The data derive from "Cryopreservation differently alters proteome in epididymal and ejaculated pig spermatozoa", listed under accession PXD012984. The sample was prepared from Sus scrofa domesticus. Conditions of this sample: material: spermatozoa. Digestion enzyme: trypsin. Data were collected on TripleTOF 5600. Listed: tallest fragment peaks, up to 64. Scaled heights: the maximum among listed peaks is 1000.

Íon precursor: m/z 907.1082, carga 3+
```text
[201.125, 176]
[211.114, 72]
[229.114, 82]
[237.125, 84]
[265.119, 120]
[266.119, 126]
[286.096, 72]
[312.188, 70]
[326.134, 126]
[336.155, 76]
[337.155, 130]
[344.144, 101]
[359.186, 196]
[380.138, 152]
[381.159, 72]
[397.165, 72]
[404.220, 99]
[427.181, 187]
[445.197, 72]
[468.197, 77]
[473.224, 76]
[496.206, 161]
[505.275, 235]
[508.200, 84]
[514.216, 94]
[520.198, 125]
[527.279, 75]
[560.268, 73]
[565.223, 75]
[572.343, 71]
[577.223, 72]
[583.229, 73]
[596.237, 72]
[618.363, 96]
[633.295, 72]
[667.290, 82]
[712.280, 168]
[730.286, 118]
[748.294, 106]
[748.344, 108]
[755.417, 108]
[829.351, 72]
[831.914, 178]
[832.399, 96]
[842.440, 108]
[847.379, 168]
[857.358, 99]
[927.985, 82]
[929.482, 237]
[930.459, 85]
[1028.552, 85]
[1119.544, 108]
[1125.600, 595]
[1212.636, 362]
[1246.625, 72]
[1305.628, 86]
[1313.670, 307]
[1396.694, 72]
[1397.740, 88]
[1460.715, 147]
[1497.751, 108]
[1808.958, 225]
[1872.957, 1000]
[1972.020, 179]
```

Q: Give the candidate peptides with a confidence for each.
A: {"EVDTSSEVPITTM[Oxidation]TSPVSSHITATGR": 0.99}

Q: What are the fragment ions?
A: 201.125 -> a2, 229.114 -> b2, 326.134 -> b3-H2O, 344.144 -> b3, 404.220 -> y4, 427.181 -> b4-H2O, 445.197 -> b4, 505.275 -> y5, 514.216 -> b5-H2O, 618.363 -> y6, 730.286 -> b7-H2O, 748.294 -> b7, 755.417 -> y7, 829.351 -> b8-H2O, 831.914 -> y16^2, 842.440 -> y8, 847.379 -> b8, 927.985 -> y18-H2O^2, 929.482 -> y9, 1028.552 -> y10, 1125.600 -> y11, 1212.636 -> y12, 1313.670 -> y13, 1460.715 -> y14, 1808.958 -> y18-CH4SO, 1872.957 -> y18, 1972.020 -> y19

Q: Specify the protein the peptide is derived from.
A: Acrosin-binding protein (ACRBP, Q29016), residues 137 to 162 (other genes whose proteins hold it: 1).

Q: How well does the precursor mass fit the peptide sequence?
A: m/z (calc) = 907.1079; error = +0.4 ppm.

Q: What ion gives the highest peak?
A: What appears at m/z 1872.957 is y18, namely the last 18 residues (PITTMTSPVSSHITATGR), charge 1+.

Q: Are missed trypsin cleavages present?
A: Missed sites: 0.